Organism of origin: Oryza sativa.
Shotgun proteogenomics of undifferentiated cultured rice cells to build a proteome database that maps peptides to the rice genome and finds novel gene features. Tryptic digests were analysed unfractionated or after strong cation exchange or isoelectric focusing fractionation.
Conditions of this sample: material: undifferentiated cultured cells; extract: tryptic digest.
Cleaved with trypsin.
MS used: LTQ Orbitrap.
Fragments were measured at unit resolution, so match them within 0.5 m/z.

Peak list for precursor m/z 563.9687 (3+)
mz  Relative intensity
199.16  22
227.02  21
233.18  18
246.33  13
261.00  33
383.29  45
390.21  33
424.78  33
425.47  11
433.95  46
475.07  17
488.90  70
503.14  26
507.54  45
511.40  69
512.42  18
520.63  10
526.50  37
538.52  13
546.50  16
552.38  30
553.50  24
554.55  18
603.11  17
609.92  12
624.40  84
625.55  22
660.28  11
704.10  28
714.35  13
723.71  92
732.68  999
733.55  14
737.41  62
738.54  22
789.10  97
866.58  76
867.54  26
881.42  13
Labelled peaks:
704.10	y12++
732.68	y13++ +G
789.10	y14++ +L
526.50	y14+++
227.02	b2 +LL
383.29	y3-H2O
199.16	a2
723.71	y13-H2O++ or y13-NH3++
Match: LLGSDEHSHELAILR
Confidence: very high, 99%
Calculated monoisotopic mass: 1688.8846 Da | Explained intensity: 59% | Backbone bonds with an ion: 3 of 14 | Order taken from the database: S4-R15